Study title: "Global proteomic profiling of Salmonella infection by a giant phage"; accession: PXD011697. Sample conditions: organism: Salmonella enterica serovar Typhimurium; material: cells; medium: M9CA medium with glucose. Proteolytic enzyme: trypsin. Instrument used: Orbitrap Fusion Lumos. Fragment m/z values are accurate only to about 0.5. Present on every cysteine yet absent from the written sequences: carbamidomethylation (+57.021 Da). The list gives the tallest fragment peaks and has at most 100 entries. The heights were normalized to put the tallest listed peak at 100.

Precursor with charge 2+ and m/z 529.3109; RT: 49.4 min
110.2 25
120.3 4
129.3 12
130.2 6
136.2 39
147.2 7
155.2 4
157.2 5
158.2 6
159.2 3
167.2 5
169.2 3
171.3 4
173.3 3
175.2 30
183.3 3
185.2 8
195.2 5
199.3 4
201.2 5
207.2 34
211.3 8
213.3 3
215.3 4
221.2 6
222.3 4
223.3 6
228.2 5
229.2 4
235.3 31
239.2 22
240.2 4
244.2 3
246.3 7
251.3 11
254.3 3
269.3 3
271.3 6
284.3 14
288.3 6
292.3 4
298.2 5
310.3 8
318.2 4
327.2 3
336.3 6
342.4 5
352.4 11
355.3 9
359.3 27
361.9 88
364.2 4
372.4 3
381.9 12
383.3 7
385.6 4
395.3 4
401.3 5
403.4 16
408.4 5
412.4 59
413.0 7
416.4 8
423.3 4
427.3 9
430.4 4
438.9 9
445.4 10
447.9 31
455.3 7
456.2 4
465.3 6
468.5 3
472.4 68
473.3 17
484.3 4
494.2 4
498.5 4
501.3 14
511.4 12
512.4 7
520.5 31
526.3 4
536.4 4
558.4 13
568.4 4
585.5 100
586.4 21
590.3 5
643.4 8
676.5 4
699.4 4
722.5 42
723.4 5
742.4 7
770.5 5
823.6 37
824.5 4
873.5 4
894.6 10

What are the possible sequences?
YATHLIALR
Chance of being right: 0.99

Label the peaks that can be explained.
110.2 (imm H), 157.2 (y(1)-H2O), 175.2 (y(1)), 207.2 (a(2)), 235.3 (b(2)), 288.3 (y(2)), 318.2 (b(3)-H2O), 336.3 (b(3)), 359.3 (y(3)), 361.9 (y(6)^2), 403.4 (y(7)-H2O^2), 412.4 (y(7)^2), 438.9 (y(8)-H2O^2), 447.9 (y(8)^2), 472.4 (y(4)), 473.3 (b(4)), 520.5 (precursor-H2O^2), 558.4 (a(5)), 585.5 (y(5)), 586.4 (b(5)), 699.4 (b(6)), 722.5 (y(6)), 723.4 (y(6) isotope), 770.5 (b(7)), 823.6 (y(7)), 824.5 (y(7) isotope), 894.6 (y(8))

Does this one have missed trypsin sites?
No missed cleavages.

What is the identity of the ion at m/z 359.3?
m/z 359.3 corresponds to y(3), i.e. the last 3 residues (ALR), charge 1+.